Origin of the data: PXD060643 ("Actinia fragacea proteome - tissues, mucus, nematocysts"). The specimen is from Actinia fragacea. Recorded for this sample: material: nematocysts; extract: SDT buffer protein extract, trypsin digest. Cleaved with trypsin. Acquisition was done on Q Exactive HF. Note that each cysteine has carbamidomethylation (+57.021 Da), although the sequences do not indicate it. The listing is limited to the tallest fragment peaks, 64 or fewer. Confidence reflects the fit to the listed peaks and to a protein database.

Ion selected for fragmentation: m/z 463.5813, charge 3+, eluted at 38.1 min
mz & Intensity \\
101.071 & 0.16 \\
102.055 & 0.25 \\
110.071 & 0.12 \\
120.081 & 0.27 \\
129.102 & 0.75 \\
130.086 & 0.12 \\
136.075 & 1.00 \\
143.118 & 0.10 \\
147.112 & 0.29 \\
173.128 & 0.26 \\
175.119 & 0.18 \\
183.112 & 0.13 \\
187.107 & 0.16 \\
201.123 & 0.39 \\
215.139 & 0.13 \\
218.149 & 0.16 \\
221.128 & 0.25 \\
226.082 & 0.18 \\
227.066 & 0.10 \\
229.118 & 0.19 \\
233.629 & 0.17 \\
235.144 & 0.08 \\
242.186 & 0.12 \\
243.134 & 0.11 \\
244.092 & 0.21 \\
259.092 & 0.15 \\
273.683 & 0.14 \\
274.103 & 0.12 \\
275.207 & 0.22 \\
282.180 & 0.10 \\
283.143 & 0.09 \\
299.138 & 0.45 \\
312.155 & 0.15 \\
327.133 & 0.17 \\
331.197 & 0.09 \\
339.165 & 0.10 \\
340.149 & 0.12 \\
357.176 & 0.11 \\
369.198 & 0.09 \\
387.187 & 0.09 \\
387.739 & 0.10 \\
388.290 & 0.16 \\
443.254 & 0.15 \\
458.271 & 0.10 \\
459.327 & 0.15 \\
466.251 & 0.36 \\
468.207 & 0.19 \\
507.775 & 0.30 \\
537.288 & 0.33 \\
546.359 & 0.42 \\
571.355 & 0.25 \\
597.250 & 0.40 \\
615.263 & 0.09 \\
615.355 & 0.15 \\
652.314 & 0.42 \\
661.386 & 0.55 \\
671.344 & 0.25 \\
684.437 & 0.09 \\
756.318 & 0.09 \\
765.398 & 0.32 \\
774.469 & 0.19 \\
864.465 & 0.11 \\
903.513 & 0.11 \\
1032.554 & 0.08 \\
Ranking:
1. QDIEELDSALKK	very strong
Modified residues: none
Calculated monoisotopic mass: 1387.7195 Da
Intensity explained: 44%
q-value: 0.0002
Protein match: Myosin heavy chain, striated muscle-like isoform X1 (LOC116299520, A0A6P8IE54)
Position in protein: 942-953
Fragment assignments: 147.11 is y1, 275.21 is y2, 388.29 is y3, 459.33 is y4, 546.36 is y5, 273.68 is y5(2+), 661.39 is y6, 331.20 is y6(2+), 774.47 is y7, 387.74 is y7(2+), 903.51 is y8, 1032.55 is y9, 244.09 is b2, 357.18 is b3, 615.26 is b5, 129.10 is y1-18, 130.09 is y1-17, 443.25 is y8-18(2+), 507.78 is y9-18(2+), 226.08 is b2-18, 227.07 is b2-17, 339.17 is b3-18, 340.15 is b3-17, 468.21 is b4-18, 597.25 is b5-18, 101.07 is a1, 274.10 is int DSA, 387.19 is int LDSA, 102.06 is imm. E
Likely also present: YYVTVIDAPGHR (3+, m/z 464.24): 175.12 is y1, 327.13 is b2, 369.20 is y3, 466.25 is y4, 537.29 is y5, 652.31 is y6, 765.40 is y7, 864.47 is y8